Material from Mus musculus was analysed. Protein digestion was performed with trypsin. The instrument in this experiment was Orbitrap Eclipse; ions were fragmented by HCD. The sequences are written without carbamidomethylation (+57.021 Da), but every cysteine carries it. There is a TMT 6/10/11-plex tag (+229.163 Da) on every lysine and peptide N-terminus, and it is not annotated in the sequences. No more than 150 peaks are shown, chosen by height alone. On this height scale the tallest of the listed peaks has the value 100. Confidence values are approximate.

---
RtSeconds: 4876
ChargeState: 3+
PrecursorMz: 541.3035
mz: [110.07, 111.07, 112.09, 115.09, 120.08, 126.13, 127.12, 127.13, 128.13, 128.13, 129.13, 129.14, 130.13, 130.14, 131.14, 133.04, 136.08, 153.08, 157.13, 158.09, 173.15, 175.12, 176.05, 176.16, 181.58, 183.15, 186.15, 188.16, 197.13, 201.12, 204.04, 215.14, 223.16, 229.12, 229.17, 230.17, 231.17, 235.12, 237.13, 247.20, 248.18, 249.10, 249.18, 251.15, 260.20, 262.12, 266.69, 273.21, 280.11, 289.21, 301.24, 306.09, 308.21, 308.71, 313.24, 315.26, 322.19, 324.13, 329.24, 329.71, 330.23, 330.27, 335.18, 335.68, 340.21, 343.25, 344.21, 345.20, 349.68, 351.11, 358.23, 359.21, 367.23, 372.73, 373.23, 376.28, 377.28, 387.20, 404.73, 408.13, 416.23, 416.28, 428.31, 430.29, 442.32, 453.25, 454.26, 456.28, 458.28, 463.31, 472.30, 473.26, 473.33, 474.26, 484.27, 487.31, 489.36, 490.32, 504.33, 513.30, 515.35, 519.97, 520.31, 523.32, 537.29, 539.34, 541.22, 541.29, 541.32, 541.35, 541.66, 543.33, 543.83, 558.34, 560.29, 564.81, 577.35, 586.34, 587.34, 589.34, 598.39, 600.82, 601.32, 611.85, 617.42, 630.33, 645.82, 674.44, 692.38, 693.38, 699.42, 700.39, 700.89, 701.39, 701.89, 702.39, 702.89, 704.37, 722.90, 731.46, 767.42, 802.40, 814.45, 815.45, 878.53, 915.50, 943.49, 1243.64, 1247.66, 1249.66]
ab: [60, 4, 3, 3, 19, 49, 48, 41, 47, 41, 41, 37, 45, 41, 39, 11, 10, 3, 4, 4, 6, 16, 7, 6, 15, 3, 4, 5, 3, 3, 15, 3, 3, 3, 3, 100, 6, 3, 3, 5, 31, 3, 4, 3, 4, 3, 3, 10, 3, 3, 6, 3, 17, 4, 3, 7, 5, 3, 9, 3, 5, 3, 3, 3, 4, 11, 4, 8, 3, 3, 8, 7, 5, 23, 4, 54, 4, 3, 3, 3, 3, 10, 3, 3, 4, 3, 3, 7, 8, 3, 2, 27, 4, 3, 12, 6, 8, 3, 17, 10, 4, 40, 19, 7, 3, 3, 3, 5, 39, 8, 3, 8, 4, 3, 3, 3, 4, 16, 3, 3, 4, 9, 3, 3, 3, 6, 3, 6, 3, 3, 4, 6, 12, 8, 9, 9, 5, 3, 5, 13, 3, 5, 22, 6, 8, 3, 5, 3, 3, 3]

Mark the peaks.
{"376.28": "y1", "266.69": "y2^2", "340.21": "y3^2", "404.73": "y4^2", "358.23": "b1", "473.26": "b2", "586.34": "b3", "699.42": "b4", "814.45": "b5", "943.49": "b6", "515.35": "y2-NH3", "308.21": "y3-CH4SO^2", "372.73": "y4-CH4SO^2", "330.23": "a1", "558.34": "a3", "915.50": "a6", "519.97": "precursor-CH4SO^3", "112.09": "immonium R-NH3", "230.17": "tag ion", "126.13": "tag reporter", "127.12": "tag reporter", "127.13": "tag reporter", "128.13": "tag reporter", "128.13": "tag reporter", "129.13": "tag reporter", "129.14": "tag reporter", "130.13": "tag reporter", "130.14": "tag reporter", "131.14": "tag reporter", "231.17": "tag ion+i", "308.71": "y3-CH4SO^2+i", "373.23": "y4-CH4SO^2+i", "377.28": "y1+i", "474.26": "b2+i", "520.31": "precursor-CH4SO^3+i", "587.34": "b3+i", "815.45": "b5+i"}

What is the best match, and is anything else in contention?
QDILDEM[+15.9949]RK (prob. 0.99)

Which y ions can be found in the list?
y1, y2, y3 and y4.

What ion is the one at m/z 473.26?
The identity of the m/z 473.26 peak is b2: the first 2 residues (QD), charge 1+.

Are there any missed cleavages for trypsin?
Cleavage was missed after R8, for a total of 1.